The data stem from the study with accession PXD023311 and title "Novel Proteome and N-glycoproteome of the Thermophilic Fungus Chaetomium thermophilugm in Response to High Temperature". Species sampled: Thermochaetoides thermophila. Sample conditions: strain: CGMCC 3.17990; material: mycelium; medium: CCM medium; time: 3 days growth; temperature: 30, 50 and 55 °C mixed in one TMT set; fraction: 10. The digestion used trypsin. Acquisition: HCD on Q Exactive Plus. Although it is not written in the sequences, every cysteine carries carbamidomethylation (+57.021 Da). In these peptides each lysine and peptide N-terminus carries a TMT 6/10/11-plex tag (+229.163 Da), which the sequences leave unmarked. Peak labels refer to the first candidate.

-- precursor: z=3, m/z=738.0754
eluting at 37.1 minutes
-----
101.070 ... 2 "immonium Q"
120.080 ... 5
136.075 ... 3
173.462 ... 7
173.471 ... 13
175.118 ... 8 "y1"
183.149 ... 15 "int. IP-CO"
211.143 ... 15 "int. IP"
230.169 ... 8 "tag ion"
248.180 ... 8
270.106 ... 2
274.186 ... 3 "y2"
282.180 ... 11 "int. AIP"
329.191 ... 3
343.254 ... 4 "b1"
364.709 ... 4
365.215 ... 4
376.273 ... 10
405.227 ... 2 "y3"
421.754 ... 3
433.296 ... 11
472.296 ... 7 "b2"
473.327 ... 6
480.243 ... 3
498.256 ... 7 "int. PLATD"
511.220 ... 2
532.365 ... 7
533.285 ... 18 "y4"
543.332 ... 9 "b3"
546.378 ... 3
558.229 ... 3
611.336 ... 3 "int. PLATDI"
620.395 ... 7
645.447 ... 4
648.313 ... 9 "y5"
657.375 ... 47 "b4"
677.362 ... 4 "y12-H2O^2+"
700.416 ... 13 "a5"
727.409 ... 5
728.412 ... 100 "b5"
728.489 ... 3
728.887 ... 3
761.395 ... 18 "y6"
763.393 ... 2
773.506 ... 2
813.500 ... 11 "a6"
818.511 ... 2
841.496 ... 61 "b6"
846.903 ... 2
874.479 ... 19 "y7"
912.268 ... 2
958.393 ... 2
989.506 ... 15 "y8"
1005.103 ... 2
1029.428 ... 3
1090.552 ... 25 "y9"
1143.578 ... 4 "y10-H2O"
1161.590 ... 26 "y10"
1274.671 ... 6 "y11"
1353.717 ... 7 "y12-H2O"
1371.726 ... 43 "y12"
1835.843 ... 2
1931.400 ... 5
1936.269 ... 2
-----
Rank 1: LEANAIPLATDIIDQMVR
ID confidence: 99%
Next best: n/a
PTMs: only the fixed ones; Chemical formula: C94[13C]4H167N24[15N]O30S; Monoisotopic mass: 2211.2136 Da; Precursor mass error: -4.2 ppm; Explained intensity: 78%; Backbone bonds with an ion: 17 of 17; Species: Chaetomium thermophilum